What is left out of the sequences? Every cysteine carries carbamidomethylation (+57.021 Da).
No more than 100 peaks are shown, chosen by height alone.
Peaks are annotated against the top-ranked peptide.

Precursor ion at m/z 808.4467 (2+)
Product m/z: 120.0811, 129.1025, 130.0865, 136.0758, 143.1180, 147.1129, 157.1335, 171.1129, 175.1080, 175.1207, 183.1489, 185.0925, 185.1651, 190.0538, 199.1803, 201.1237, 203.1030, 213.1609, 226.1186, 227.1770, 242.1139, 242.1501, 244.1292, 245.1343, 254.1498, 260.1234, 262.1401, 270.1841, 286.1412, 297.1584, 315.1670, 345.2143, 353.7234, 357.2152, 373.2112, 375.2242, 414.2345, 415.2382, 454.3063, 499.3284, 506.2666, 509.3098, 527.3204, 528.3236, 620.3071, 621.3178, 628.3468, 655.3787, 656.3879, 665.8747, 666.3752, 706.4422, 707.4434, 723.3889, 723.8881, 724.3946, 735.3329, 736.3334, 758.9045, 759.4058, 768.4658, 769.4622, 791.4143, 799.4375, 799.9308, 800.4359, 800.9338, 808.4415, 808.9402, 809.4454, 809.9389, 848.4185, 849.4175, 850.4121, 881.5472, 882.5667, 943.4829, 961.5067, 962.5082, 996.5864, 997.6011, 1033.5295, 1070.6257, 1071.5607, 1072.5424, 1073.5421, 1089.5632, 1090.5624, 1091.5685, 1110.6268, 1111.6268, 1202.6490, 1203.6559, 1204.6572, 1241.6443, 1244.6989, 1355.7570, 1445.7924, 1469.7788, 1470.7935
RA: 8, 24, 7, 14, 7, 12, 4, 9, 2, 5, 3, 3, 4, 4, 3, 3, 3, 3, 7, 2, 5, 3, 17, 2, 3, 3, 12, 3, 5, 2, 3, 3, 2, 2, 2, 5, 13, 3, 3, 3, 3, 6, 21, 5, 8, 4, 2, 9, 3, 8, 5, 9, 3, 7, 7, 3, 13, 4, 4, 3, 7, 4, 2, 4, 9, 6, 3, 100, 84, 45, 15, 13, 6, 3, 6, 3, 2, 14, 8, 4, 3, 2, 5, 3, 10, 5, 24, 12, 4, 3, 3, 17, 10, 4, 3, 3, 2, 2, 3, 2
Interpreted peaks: 808.4415 [p^2+]; 808.9402 [p^2+ iso1]; 809.4454 [p^2+ iso2]; 1089.5632 [y9]; 129.1025 [y1-18]; 527.3204 [b5]; 1202.6490 [y10]; 244.1292 [y2-18]; 961.5067 [y8]; 735.3329 [y6]; 848.4185 [y7]; 414.2345 [b4]; 262.1401 [y2]; 1090.5624 [y9 iso1]; 147.1129 [y1]; 1203.6559 [y10 iso1]; 1072.5424 [y9-17]; 655.3787 [b6]; 171.1129 [b2]; 799.9308 [p-17^2+]; 620.3071 [y5]; 665.8747 [y11^2+]; 962.5082 [y8 iso1]; 723.8881 [y12^2+ iso1]; 130.0865 [y1-17]; 723.3889 [y12^2+]; 143.1180 [a2]; 768.4658 [b7]; 509.3098 [b5-18]; 800.4359 [p-17^2+ iso1]; 849.4175 [y7 iso1]; 881.5472 [b8]; 1073.5421 [y9-17 iso1]; 528.3236 [b5 iso1]; 286.1412 [b3]; 375.2242 [y3]; 666.3752 [y11^2+ iso1]; 758.9045 [y13^2+]; 1204.6572 [y10 iso2]; 736.3334 [y6 iso1]; 799.4375 [p-18^2+]; 1091.5685 [y9 iso2]; 996.5864 [b9]; 769.4622 [b7 iso1]; 1110.6268 [b10]; 415.2382 [b4 iso1]; 759.4058 [y13^2+ iso1]; 315.1670 [ADK internal]; 199.1803 [LI-28 internal]; 242.1501 [IQ internal]; 499.3284 [a5]; 506.2666 [y4]; 1111.6268 [b10 iso1]; 1071.5607 [y9-18]; 1241.6443 [b11]; 800.9338 [p-17^2+ iso2]; 656.3879 [b6 iso1]; 724.3946 [y12^2+ iso2]; 1469.7788 [b13]; 1445.7924 [y12]; 357.2152 [y3-18]; 245.1343 [ML internal]; 1470.7935 [b13 iso1]; 943.4829 [y8-18]; 227.1770 [LI internal]
Likeliest peptide: VADKIQLIN[+0.9840]NMLDK
Reliability: fairly high, 95%
PTMs: deamidation on N9
Calculated monoisotopic mass: 1614.8651 Da
Precursor mass error: +8.5 ppm
Share of listed intensity explained: 82%
Cleavages seen: 13 of 13
Protein match: Phosphoglycerate kinase 1 (PGK1, P00558)
Residues: 217-230
Organism: Homo sapiens
Observed mass: 1614.879 Da
Order not shown by the fragments: none

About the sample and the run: Organism: Homo sapiens. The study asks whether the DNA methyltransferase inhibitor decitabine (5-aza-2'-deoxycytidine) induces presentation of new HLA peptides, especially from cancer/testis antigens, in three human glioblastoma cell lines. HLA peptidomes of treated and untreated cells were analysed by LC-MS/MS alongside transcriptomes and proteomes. The sample: material: glioblastoma cell line cells. The fragmentation method was HCD.